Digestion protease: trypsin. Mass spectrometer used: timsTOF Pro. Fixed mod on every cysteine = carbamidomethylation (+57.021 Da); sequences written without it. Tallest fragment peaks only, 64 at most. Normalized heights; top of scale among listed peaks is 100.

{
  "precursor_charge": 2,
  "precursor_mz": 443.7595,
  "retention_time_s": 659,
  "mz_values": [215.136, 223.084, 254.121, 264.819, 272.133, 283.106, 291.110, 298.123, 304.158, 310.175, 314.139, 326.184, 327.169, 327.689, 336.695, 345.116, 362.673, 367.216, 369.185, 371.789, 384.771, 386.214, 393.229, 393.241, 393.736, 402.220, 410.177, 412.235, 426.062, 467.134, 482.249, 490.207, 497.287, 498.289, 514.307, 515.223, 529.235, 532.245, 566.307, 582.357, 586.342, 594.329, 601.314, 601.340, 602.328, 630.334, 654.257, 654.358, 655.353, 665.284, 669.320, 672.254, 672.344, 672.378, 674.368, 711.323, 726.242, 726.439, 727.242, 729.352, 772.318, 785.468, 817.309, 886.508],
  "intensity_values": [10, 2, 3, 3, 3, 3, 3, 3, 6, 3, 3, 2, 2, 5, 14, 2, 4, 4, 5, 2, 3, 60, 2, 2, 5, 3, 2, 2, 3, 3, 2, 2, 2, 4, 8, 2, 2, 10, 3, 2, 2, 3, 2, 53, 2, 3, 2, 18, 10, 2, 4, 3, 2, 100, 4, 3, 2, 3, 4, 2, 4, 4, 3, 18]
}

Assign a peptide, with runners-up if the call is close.
- TLASKPNR [0.99]

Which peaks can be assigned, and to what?
y_3: 386.214
y_4: 514.307
y_5: 601.340
y_6: 672.378
y_6++: 336.695
y_7: 785.468
y_7++: 393.229
b_2: 215.136
y_2-NH3: 272.133
y_3-NH3: 369.185
y_4-NH3: 497.287
y_6-H2O: 654.358
y_6-NH3: 655.353
y_6-H2O++: 327.689
parent: 886.508

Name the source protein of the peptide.
Acylamino-acid-releasing enzyme (CCNA_03839, A0A0H3CEH6), residues 301 to 308.

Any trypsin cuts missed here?
Zero.